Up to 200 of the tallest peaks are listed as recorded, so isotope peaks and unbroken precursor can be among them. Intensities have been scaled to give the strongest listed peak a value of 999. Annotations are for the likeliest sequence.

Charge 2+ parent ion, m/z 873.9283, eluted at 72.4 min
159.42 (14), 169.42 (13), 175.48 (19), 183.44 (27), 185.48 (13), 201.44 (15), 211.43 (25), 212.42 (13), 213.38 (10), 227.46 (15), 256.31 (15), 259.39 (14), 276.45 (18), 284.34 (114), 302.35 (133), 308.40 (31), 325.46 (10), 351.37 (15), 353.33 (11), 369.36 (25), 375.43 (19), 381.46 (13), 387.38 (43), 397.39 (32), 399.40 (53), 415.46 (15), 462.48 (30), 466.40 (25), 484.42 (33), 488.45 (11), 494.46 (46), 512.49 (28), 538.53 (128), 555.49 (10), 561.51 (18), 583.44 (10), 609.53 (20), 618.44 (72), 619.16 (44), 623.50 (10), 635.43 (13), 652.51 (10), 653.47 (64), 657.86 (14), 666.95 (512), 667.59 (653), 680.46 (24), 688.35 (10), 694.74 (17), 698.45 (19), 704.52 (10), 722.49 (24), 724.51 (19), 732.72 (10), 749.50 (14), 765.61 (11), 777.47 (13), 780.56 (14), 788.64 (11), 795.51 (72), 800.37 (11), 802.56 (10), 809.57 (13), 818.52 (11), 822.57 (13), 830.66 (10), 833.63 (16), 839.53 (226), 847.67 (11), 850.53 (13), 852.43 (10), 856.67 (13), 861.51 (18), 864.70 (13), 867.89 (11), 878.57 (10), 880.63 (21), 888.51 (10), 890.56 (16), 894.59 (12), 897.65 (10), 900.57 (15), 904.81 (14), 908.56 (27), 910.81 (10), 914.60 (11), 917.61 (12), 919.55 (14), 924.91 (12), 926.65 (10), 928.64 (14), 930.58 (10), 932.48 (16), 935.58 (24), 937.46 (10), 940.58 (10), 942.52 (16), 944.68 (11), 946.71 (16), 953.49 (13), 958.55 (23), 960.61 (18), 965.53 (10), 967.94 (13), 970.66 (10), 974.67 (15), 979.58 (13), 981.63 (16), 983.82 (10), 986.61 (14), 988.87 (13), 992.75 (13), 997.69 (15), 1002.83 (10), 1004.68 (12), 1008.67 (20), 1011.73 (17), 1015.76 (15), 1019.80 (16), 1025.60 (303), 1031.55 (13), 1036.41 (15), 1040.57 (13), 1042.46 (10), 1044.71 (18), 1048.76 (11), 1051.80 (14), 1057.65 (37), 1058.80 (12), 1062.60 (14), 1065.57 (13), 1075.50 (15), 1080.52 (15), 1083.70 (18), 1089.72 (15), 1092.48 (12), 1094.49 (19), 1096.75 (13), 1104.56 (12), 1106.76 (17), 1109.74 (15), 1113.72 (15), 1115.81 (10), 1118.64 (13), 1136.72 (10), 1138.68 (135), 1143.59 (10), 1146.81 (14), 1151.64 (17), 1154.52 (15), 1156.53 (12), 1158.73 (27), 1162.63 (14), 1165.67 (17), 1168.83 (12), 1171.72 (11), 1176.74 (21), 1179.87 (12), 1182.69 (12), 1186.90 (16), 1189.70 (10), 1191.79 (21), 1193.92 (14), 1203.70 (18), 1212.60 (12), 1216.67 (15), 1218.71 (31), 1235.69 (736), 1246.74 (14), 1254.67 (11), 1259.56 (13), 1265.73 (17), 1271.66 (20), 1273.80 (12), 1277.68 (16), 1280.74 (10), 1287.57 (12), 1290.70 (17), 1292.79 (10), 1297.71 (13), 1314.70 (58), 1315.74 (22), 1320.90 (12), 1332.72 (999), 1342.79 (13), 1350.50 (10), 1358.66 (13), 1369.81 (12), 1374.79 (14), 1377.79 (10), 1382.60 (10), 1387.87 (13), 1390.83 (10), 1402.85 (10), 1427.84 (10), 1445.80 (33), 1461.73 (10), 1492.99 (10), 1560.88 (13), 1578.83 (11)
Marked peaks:
y4: 538.53
y5: 653.47
y6: 839.53
y7: 1025.60
y8: 1138.68
y9: 1235.69
y9^2+: 618.44
y10: 1332.72
y10^2+: 666.95
y11: 1445.80
b3: 302.35
b5: 512.49
b7: 722.49
b8: 908.56
y7-17: 1008.67
y9-17: 1218.71
y10-18: 1314.70
b3-18: 284.34
b4-18: 397.39
b5-18: 494.46
b10-18: 1191.79
a4: 387.38
a5: 484.42
a8: 880.63
Putative peptide: EGDLPPLWWDYVTR (0.99)
Modified residues: none
Molecular formula: C83H115N19O23
Theoretical neutral mass: 1745.8413 Da
Mass error: +0.4 ppm
Share of listed intensity explained: 54%
Protein: NADH dehydrogenase [ubiquinone] 1 beta subcomplex subunit 9 (NDUFB9, A0A6J0TX65)
Position in protein: 155-168
Observed mass: 1745.842 Da

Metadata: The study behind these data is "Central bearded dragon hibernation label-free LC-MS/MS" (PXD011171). The analysed material came from Pogona vitticeps. The proteins had been digested by trypsin. The mass spectrometer used for acquisition was Orbitrap Fusion Lumos. Fragment masses are of low resolution, good to about 0.5 m/z.